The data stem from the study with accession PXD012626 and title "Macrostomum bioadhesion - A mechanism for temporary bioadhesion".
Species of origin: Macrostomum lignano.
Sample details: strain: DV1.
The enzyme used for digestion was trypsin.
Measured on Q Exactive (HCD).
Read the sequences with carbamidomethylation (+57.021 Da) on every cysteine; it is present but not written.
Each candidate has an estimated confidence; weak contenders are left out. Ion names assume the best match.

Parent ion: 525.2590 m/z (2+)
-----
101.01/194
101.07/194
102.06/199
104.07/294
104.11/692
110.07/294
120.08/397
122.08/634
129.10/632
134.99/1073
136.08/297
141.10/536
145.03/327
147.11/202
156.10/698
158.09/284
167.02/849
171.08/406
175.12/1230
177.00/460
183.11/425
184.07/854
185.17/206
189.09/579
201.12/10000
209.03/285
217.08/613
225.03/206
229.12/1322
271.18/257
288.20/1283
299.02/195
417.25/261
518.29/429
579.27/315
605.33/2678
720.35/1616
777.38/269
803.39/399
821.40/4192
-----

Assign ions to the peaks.
y1 +R: 175.12
y2 +L: 288.20
y3 +E: 417.25
y4 +T: 518.29
y5 +S: 605.33
y6 +D: 720.35
y7 +T: 821.40
b2 +DI: 229.12
y1-NH3: 158.09
y2-NH3: 271.18
y7-H2O: 803.39
a2: 201.12
int. ST-H2O: 171.08
int. ST: 189.09
int. TD: 217.08
imm(E): 102.06

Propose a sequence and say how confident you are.
- DITDSTELR [firm, 99%]

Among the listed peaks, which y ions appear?
y1, y2, y3, y4, y5, y6 and y7.

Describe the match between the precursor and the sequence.
The calculated m/z comes out at 525.2591, for an error of -0.2 ppm.

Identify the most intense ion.
The peak at m/z 201.12 is a2: the first 2 residues (DI), charge 1+, minus CO.